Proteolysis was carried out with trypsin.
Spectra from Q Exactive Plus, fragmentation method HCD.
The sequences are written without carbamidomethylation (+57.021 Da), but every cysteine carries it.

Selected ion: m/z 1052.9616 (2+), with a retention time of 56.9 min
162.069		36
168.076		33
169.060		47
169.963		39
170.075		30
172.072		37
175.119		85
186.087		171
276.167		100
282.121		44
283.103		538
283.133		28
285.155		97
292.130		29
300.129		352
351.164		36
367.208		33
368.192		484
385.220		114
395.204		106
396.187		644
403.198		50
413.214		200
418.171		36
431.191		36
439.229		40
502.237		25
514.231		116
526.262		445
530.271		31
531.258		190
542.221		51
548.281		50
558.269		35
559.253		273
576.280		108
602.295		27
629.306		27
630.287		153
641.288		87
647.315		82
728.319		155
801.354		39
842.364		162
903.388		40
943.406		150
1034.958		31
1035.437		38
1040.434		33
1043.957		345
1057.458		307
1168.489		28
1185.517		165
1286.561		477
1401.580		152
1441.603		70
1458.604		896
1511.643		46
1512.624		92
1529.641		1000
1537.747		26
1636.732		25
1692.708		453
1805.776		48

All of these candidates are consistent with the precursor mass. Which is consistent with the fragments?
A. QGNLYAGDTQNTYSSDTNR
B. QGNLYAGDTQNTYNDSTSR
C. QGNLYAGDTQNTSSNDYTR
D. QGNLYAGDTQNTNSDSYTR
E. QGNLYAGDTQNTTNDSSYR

Best fit: D

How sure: 0.99
Peak annotations:
* 175.119 = y1
* 276.167 = y2
* 439.229 = y3
* 526.262 = y4
* 641.288 = y5
* 728.319 = y6
* 842.364 = y7
* 943.406 = y8
* 1057.458 = y9
* 1185.517 = y10
* 1286.561 = y11
* 1401.580 = y12
* 1458.604 = y13
* 1529.641 = y14
* 1692.708 = y15
* 1805.776 = y16
* 186.087 = b2
* 300.129 = b3
* 413.214 = b4
* 576.280 = b5
* 647.315 = b6
* 1040.434 = y9-17
* 1168.489 = y10-17
* 1511.643 = y14-18
* 1512.624 = y14-17
* 168.076 = b2-18
* 169.060 = b2-17
* 282.121 = b3-18
* 283.103 = b3-17
* 395.204 = b4-18
* 396.187 = b4-17
* 558.269 = b5-18
* 559.253 = b5-17
* 629.306 = b6-18
* 630.287 = b6-17
* 801.354 = b8-18
* 385.220 = a4
* 548.281 = a5
* 1043.957 = precursor-18^2+
* 172.072 = internal-GN
* 285.155 = internal-GNL
* 292.130 = internal-YAG